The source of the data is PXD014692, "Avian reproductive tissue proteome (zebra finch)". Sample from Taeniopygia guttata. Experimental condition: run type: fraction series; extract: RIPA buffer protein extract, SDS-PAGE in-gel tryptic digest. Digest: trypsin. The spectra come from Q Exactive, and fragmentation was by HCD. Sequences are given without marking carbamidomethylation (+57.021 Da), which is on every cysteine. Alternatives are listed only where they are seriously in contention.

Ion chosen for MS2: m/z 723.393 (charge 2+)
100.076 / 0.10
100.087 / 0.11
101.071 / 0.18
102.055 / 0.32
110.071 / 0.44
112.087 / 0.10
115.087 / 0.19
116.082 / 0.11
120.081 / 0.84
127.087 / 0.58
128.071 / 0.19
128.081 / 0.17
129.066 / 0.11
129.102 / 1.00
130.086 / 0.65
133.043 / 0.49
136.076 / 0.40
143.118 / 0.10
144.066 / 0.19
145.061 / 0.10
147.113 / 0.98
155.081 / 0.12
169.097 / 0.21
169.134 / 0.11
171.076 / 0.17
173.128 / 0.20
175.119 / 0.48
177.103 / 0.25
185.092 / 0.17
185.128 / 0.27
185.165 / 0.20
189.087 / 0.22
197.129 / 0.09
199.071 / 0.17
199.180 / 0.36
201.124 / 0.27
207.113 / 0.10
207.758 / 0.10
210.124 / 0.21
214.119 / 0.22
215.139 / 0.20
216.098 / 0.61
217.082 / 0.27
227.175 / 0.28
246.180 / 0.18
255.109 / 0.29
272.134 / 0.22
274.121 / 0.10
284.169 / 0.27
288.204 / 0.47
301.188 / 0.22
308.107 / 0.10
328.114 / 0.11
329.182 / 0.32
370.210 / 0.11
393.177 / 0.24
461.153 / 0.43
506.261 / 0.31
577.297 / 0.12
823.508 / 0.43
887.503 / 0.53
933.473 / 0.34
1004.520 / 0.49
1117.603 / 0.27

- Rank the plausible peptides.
  SGALLACGIVNSGVK
Match probability: 99%

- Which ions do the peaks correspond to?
  y1-H2O 129.102, y1-NH3 130.086, C(cam) immonium 133.043, b2 145.061, y1 147.113, b3 216.098, y2 246.180, a4 301.188, b4 329.182, y10 1004.520, y11 1117.603

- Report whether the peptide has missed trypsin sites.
  Zero.

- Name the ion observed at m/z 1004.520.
  m/z 1004.520 corresponds to y10, i.e. the last 10 residues (ACGIVNSGVK), charge 1+.

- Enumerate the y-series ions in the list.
  y1, y2, y10 and y11.

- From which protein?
  26S proteasome non-ATPase regulatory subunit 2 (PSMD2, H0ZJ21), residues 442 to 456.